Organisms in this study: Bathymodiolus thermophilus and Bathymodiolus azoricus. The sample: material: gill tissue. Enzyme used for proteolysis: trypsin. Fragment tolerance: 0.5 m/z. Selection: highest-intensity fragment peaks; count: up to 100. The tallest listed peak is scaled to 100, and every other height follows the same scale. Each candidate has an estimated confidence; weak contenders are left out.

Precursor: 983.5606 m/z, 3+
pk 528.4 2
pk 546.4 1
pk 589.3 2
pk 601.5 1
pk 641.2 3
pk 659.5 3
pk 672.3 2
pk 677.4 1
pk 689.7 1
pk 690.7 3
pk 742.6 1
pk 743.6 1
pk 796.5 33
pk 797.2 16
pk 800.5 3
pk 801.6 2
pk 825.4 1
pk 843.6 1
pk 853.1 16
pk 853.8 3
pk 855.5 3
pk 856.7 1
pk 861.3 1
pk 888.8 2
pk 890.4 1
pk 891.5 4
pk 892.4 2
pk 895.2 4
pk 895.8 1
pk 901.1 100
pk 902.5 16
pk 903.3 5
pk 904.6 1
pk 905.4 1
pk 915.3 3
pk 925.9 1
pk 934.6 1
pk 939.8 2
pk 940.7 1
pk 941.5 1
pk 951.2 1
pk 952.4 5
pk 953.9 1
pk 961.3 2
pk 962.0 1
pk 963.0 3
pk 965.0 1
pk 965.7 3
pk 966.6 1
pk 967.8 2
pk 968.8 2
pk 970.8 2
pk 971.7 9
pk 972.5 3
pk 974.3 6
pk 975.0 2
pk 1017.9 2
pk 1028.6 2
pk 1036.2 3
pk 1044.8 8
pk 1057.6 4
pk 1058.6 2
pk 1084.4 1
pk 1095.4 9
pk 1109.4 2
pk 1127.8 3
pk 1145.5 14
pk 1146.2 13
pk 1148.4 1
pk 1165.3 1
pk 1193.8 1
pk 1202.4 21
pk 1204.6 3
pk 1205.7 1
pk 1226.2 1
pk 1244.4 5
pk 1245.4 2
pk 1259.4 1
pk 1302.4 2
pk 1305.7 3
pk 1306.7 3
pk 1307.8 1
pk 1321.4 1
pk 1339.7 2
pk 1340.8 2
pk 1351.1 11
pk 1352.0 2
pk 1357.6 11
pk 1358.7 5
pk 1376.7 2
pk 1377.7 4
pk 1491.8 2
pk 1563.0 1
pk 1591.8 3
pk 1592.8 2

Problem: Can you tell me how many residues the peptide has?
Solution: Length: 27 residues.

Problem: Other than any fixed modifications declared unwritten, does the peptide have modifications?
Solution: None to report.

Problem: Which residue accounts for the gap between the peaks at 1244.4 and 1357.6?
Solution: With a residue mass of 113.1, leucine or isoleucine (L/I) matches the gap of 113.2.

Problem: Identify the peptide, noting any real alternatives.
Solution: FTPSLITTQGVVIPDTHLINVNQVITK
Reliability: fairly confident, 90%
Could also be: none

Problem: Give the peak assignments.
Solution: 641.2 -> b6-H2O, 796.5 -> y14(2+), 853.1 -> y15(2+), 901.1 -> y25(3+), 902.5 -> y16(2+), 915.3 -> y8, 971.7 -> y18-H2O(2+), 1095.4 -> y20(2+), 1145.5 -> b11 or y21(2+), 1202.4 -> y22(2+), 1244.4 -> b12, 1245.4 -> b12+i, 1302.4 -> y24(2+), 1339.7 -> b13-H2O, 1340.8 -> b13-H2O+i, 1351.1 -> b25(2+) or y25(2+), 1357.6 -> b13, 1358.7 -> b13+i, 1591.8 -> y14, 1592.8 -> y14+i

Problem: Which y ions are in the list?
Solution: y8, y14, y15, y16, y20, y22, y24 and y25.

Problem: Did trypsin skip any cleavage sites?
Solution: The peptide contains none.

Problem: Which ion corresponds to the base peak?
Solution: m/z 901.1 is due to y25(3+), that is, the last 25 residues (PSLITTQGVVIPDTHLINVNQVITK), charge 3+.

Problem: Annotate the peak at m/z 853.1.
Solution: The signal at m/z 853.1 is annotated y15(2+): the last 15 residues (IPDTHLINVNQVITK), charge 2+.